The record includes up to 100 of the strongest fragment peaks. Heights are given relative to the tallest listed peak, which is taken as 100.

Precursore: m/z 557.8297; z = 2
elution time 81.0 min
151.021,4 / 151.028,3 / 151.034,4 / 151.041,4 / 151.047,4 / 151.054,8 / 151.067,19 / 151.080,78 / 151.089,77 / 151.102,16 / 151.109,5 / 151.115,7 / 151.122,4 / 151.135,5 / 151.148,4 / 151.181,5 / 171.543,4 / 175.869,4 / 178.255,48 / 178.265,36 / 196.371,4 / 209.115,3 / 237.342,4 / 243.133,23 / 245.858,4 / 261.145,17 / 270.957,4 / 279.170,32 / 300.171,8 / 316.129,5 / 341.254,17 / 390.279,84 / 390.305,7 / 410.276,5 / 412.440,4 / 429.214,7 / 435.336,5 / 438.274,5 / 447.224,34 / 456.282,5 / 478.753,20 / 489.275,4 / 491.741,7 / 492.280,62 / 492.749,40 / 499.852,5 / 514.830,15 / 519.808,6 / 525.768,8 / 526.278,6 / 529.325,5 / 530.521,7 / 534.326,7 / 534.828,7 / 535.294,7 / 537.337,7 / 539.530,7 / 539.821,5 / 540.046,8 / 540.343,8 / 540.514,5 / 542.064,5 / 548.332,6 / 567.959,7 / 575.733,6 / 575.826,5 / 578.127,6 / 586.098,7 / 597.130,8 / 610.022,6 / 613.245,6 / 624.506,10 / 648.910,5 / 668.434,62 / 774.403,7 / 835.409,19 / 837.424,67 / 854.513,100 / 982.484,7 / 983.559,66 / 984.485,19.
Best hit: KVLDVLWEL
Reliability: very strong
Close rivals: none found
Modified residues: none
Monoisotopic mass: 1113.6434 Da
Cleavages seen: 5 of 8
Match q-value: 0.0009
Protein match: Ubiquitin carboxyl-terminal hydrolase 24 (USP24, Q9UPU5)
Residues: 550-558
Residues whose order the peaks leave open: K1-L3, V5-L6
Matched peaks:
854.513,b7
983.559,b8
492.280,b8++
668.434,b6
447.224,y3
243.133,y2-H2O
261.145,y2
341.254,b3
537.337,b5-H2O
774.403,y6
429.214,y3-H2O
438.274,b4-H2O
456.282,b4

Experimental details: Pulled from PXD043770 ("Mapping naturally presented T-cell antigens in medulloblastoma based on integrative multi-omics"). The sample originates from Homo sapiens. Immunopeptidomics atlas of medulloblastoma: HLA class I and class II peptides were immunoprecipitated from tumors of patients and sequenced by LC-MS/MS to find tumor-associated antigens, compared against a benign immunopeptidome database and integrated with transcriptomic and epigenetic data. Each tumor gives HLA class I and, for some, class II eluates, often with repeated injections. Conditions of this sample: material: brain tumor tissue; clinical group: medulloblastoma; extract: HLA class I immunoprecipitation (W6/32). Measurement was carried out with no protease digestion. Precursors were fragmented using CID; instrument: Orbitrap Fusion Lumos.